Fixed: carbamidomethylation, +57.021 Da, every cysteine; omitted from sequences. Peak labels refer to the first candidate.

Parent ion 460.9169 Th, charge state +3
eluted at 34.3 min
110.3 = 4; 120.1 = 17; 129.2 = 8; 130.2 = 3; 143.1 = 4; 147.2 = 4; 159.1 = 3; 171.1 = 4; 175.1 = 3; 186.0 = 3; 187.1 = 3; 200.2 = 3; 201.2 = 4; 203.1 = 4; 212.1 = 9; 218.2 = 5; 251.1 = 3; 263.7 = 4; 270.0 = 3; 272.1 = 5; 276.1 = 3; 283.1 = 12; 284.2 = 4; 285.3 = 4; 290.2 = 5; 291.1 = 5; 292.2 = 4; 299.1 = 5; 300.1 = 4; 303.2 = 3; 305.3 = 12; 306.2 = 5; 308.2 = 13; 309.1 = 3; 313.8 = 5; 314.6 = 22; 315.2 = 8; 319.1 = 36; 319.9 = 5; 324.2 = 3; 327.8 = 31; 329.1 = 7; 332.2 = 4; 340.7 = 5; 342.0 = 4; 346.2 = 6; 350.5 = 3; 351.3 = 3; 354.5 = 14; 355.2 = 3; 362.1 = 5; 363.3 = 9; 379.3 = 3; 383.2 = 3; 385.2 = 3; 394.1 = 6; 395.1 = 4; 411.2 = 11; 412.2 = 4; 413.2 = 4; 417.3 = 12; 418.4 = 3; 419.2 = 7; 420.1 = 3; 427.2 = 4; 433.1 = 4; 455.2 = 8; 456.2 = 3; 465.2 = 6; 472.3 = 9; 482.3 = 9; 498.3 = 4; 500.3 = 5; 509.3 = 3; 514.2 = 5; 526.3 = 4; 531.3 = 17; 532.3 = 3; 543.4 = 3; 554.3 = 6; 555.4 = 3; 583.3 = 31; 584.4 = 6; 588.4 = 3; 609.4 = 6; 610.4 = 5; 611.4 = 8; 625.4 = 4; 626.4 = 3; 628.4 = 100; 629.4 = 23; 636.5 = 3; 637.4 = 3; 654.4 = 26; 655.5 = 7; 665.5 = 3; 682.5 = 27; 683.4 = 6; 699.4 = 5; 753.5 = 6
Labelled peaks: 120.1 (F immonium), 129.2 (y1-18), 147.2 (y1), 171.1 (b2), 218.2 (y2), 308.2 (b3), 314.6 (y6^2), 417.3 (y4), 418.4 (y4+i), 531.3 (y5), 532.3 (y5+i), 583.3 (b5), 584.4 (b5+i), 628.4 (y6), 629.4 (y6+i), 682.5 (b6), 683.4 (b6+i), 699.4 (y7), 753.5 (b7)
Candidate: GLHFQVAPNAQAK
Reliability: very strong
Lower-ranked matches: none close
PTMs: none
Elemental formula: C62H97N19O17
Monoisotopic mass: 1379.7310 Da
Mass error: -1.5 ppm
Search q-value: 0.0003
Neutral mass: 1379.729 Da

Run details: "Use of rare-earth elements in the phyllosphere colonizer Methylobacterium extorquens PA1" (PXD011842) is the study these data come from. organism=Methylorubrum extorquens PA1. Experimental condition: strain: PA1; material: bacterial cells. Enzymatic digestion was performed using trypsin. The mass spectrometer used was Orbitrap Fusion, with HCD as the fragmentation method. Expect fragment mass errors of up to 0.5 m/z.